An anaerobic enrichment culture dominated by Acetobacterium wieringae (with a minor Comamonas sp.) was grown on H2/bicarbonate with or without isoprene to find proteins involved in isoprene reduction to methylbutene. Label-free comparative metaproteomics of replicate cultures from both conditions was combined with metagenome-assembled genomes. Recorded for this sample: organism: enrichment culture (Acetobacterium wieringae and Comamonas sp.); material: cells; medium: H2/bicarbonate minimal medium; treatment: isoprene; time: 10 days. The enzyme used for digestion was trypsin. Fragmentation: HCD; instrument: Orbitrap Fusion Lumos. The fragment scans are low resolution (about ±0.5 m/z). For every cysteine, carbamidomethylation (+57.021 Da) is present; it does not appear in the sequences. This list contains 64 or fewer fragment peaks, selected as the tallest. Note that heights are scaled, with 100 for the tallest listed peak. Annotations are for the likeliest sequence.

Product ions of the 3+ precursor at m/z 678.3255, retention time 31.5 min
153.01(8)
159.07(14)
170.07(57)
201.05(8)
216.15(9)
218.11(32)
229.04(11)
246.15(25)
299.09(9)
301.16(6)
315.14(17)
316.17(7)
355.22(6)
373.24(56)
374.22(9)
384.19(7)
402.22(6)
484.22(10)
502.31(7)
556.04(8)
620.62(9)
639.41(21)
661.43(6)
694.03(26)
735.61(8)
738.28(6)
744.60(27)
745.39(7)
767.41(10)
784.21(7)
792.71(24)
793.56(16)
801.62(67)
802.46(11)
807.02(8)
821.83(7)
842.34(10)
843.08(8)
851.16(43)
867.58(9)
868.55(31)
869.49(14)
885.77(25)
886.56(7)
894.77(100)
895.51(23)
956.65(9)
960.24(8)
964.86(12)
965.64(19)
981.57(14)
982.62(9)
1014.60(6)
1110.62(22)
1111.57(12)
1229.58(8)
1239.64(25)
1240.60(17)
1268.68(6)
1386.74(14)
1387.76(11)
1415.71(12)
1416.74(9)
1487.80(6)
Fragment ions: 218.11 [a2], 229.04 [b2-NH3], 246.15 [b2], 315.14 [b3-H2O], 355.22 [y3-H2O], 373.24 [y3], 374.22 [y3 isotope], 384.19 [y6²⁺], 484.22 [y4-H2O], 502.31 [y4], 556.04 [y9²⁺], 620.62 [y10²⁺], 639.41 [y5], 694.03 [y11²⁺], 735.61 [y12-H2O²⁺], 744.60 [y12²⁺], 767.41 [y6], 801.62 [y13²⁺], 821.83 [b14-H2O²⁺], 851.16 [y14²⁺], 868.55 [y7], 869.49 [y7 isotope], 894.77 [y15²⁺], 960.24 [y16²⁺], 981.57 [y8], 982.62 [y8 isotope], 1110.62 [y9], 1111.57 [y9 isotope], 1239.64 [y10], 1240.60 [y10 isotope], 1386.74 [y11], 1387.76 [y11 isotope], 1487.80 [y12]
Likeliest peptide: NMSVNTFEEITKHEPEK
Match confidence: 0.99
Modifications: none; Share of listed intensity explained: 65%; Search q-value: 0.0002; Measured neutral mass: 2031.955 Da